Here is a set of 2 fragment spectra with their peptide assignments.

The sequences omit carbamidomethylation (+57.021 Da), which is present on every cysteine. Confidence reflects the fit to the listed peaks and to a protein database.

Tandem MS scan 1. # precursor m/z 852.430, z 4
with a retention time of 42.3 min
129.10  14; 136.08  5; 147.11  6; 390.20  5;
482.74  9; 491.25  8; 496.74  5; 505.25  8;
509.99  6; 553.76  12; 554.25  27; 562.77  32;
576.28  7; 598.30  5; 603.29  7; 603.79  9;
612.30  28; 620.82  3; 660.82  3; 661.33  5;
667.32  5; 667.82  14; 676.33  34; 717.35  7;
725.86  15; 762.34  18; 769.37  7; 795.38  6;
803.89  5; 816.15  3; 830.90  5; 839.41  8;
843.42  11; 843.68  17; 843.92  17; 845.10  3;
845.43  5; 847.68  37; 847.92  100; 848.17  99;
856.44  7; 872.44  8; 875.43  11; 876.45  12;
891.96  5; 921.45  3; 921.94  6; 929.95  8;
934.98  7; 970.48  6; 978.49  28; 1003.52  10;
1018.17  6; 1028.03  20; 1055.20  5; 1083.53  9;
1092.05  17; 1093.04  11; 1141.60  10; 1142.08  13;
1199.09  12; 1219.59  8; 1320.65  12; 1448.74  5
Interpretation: QNLSRSWHDVQVSSAYVKTSEKLGEWNEK selected as M+1 (fairly high)
Organism: Homo sapiens; Stretches of unproven order: Q1-N2, L3-W7, S14-Y16, S20-E21, G24-E25, N27-E28
Ions assigned:
- 129.10: y1-H2O
- 136.08: imm. Y
- 147.11: y1
- 390.20: y3
- 496.74: b8-NH3(2+)
- 505.25: b8(2+)
- 553.76: b9-H2O(2+)
- 554.25: b9-NH3(2+)
- 562.77: b9(2+)
- 576.28: y4
- 603.29: b10-H2O(2+)
- 603.79: b10-NH3(2+)
- 612.30: b10(2+)
- 660.82: y11(2+)
- 661.33: y11(2+) iso1
- 667.32: b11-H2O(2+)
- 667.82: b11-NH3(2+)
- 676.33: b11(2+)
- 717.35: b12-NH3(2+)
- 725.86: b12(2+)
- 762.34: y6
- 769.37: b13(2+)
- 803.89: b14-H2O(2+)
- 839.41: b15-H2O(2+)
- 845.43: y22(3+)
- 847.68: p-H2O(4+)
- 847.92: p-NH3(4+)
- 848.17: p-NH3(4+) iso1
- 872.44: b7
- 875.43: y7
- 929.95: b16(2+)
- 934.98: y16(2+)
- 970.48: b17-H2O(2+)
- 978.49: y17(2+)
- 1003.52: y8
- 1028.03: y18(2+)
- 1055.20: y27(3+)
- 1083.53: y19-NH3(2+)
- 1092.05: y19(2+)
- 1141.60: y20(2+)
- 1199.09: y21(2+)
- 1219.59: y10
- 1320.65: y11
- 1448.74: y12

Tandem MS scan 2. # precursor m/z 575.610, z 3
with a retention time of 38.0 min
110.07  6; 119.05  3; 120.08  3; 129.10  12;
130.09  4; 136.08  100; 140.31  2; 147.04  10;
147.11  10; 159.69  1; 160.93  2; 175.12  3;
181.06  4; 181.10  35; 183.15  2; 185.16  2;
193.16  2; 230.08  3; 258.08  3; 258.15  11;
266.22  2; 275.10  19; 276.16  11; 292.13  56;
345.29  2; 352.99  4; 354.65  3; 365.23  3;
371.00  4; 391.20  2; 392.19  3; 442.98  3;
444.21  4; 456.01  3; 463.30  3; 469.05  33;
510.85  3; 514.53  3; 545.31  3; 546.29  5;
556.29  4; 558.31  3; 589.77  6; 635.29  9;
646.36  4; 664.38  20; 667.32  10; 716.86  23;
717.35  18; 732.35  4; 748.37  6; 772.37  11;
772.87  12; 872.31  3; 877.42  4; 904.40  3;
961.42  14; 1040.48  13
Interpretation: YQVGVHYELTEEEK selected as M+1 (fairly high)
Organism: Homo sapiens; Stretches of unproven order: Y1-Q2, G4-H6, T10-E12
Ions assigned:
- 110.07: imm. H
- 129.10: y1-H2O
- 130.09: y1-NH3
- 136.08: imm. Y
- 147.11: y1
- 258.15: y2-H2O
- 275.10: b2-NH3
- 276.16: y2
- 292.13: b2
- 391.20: b3
- 635.29: y5
- 667.32: y11(2+)
- 716.86: y12(2+)
- 748.37: y6
- 772.37: y13-NH3(2+)
- 772.87: y13-NH3(2+) iso1
- 877.42: y7
- 1040.48: y8

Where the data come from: Sample source (organism): Homo sapiens. The proteins were cleaved with trypsin. Frag. method: HCD.